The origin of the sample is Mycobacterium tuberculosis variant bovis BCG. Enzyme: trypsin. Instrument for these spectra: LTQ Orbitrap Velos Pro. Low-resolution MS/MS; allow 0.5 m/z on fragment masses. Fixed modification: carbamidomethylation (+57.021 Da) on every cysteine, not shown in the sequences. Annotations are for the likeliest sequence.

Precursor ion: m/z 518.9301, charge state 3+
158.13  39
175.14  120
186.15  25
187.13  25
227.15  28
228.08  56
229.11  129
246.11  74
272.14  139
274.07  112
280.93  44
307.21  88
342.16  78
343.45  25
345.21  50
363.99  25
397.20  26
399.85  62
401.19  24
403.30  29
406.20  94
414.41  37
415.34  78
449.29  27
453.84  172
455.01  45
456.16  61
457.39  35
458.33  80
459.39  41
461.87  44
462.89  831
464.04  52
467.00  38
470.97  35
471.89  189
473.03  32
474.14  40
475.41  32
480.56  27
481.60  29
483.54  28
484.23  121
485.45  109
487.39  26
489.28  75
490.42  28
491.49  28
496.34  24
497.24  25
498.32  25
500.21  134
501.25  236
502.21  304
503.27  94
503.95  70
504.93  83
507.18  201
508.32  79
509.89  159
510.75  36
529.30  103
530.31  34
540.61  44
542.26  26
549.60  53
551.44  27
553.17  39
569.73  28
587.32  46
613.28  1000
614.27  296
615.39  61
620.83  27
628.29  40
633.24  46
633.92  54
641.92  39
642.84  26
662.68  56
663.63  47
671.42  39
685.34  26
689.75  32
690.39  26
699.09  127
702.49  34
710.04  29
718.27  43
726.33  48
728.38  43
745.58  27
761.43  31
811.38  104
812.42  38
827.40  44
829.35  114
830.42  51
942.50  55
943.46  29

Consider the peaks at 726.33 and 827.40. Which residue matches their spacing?
The gap equals 101.07 and corresponds to threonine (T), which has a residue mass of 101.05.

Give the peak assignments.
y1+ +R at 175.14, y2+ +P at 272.14, y5+ +PED at 613.28, y5++ at 307.21, y6+ +L at 726.33, y7+ +T at 827.40, y13++ at 699.09, b3+ +SAS at 246.11, b8+ at 728.38, b9+ +T at 829.35, b10+ +L at 942.50, b10++ at 471.89, b9-H2O+ at 811.38, b10-H2O++ at 462.89, y5+ iso1 at 614.27, b9-H2O+ iso1 at 812.42, b9+ iso1 at 830.42, b10+ iso1 at 943.46

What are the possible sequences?
SASSNPALTLPEDPR [0.99]